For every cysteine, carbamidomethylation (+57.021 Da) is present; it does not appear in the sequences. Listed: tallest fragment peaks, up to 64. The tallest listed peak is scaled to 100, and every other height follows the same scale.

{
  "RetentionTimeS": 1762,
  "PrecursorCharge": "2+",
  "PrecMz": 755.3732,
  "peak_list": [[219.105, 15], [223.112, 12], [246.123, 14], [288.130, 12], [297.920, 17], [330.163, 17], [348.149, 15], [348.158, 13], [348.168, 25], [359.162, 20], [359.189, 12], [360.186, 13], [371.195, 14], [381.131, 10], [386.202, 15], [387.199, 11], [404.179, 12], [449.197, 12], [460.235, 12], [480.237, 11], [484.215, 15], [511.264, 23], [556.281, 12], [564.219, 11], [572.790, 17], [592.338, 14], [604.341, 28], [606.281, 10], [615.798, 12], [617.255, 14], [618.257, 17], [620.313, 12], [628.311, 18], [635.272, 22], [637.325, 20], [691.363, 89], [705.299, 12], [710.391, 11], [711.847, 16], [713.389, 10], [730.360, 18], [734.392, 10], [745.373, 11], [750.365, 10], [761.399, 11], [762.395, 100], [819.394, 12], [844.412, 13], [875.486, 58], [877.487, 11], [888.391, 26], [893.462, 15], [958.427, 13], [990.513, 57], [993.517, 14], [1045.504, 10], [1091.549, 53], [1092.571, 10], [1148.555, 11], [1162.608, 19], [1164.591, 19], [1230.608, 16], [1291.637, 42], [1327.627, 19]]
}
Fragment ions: 604.341 (y5) | 691.363 (y6) | 762.395 (y7) | 875.486 (y8) | 990.513 (y9) | 1091.549 (y10) | 1162.608 (y11) | 1291.637 (y12) | 348.158 (b3) | 635.272 (b6) | 819.394 (b8) | 386.202 (y3-H2O) | 745.373 (y7-NH3) | 572.790 (y11-H2O++) | 637.325 (y12-H2O++) | 617.255 (b6-H2O) | 371.195 (int. LEQ)
Top hit: AFEATDLASSLEQK
Estimated confidence: 99%
Competing matches: none
Modifications: none; Formula: C65H104N16O25; Error: -2.7 ppm; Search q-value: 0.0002; Measured neutral mass: 1508.732 Da; Residues whose order the peaks leave open: A1-F2, S10-K14

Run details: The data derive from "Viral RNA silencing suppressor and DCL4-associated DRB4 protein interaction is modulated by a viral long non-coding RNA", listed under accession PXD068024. Species: Nicotiana benthamiana. Experimental condition: material: leaf; treatment: TurboID-EYFP-p14 (bait); extract: streptavidin enrichment of biotinylated proteins; dose: 200 µM biotin; time: 40 h post-infiltration plus 6 h biotin; method: timsTOF Pro 2, DDA. Proteolysis was carried out with trypsin.